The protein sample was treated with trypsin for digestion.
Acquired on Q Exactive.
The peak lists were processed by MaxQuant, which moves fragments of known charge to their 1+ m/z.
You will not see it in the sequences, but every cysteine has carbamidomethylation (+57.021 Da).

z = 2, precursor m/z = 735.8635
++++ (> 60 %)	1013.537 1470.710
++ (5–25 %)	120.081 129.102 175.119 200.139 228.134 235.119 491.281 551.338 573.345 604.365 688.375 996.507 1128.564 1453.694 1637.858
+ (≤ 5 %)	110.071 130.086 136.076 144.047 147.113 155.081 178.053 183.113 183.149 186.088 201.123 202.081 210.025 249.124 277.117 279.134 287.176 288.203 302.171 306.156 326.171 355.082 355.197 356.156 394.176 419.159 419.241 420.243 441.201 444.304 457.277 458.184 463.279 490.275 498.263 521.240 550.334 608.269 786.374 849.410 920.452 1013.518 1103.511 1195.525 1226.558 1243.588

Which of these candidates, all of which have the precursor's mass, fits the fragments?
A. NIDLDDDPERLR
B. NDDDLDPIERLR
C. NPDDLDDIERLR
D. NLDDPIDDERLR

Answer: D
Tally of matched b and y ions: 7 for A, 4 for B, 4 for C and 10 for D.

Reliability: 0.99
Marked peaks:
175.119,y1
288.203,y2
444.304,y3
573.345,y4
688.375,y5
1013.537,y8
1128.564,y9
1243.588,y10
228.134,b2
458.184,b4
786.374,y6-NH3
996.507,y8-NH3
498.263,y8-H2O^2+
1226.558,y10-NH3
200.139,a2
1470.710,precursor
326.171,internal DPI
441.201,internal LDDP